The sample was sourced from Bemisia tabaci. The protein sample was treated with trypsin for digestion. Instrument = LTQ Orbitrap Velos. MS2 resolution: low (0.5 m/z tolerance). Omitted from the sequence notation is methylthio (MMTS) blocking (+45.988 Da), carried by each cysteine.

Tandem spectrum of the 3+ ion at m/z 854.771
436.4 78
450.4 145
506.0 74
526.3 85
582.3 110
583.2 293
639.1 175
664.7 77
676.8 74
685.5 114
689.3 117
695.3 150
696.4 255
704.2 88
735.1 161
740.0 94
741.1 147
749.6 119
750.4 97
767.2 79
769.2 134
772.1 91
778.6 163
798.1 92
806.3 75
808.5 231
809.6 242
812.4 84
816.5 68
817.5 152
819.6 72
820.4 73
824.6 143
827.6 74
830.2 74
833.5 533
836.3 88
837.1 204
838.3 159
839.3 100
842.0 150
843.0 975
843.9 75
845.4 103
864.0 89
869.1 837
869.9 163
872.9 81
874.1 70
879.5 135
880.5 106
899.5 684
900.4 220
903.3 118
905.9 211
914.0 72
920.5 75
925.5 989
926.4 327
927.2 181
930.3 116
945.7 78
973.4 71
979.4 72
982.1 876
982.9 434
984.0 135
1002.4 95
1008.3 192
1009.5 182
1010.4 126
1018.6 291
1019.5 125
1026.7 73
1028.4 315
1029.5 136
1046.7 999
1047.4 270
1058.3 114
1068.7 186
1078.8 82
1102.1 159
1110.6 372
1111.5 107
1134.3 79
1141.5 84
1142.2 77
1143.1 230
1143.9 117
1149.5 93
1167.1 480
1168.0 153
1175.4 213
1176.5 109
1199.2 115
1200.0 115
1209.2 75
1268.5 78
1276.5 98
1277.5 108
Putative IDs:
1. QTLQELLAEMETFEPLYHEIK - 0.90
Calculated monoisotopic mass: 2561.2723 Da; Bond coverage: 14 of 20; Order not shown by the fragments: Q1-T2, M10-E11, P15-L16, H18-K21
Fragment annotation: y(4) at 526.3 | y(5) at 689.3 | y(7) at 899.5 | y(8) at 1028.4 | y(9) at 1175.4 | y(10) at 1276.5 | y(13)²⁺ at 833.5 | y(14)²⁺ at 869.1 | y(15)²⁺ at 925.5 | y(16)²⁺ at 982.1 | y(17)²⁺ at 1046.7 | y(18)²⁺ at 1110.6 | y(19)²⁺ at 1167.1 | b(9) at 1026.7 | b(5)-NH3 at 583.2 | b(6)-H2O at 695.3 | b(7)-H2O at 808.5 | b(11)-H2O at 1268.5 | y(7) isotope at 900.4 | y(8) isotope at 1029.5 | y(9) isotope at 1176.5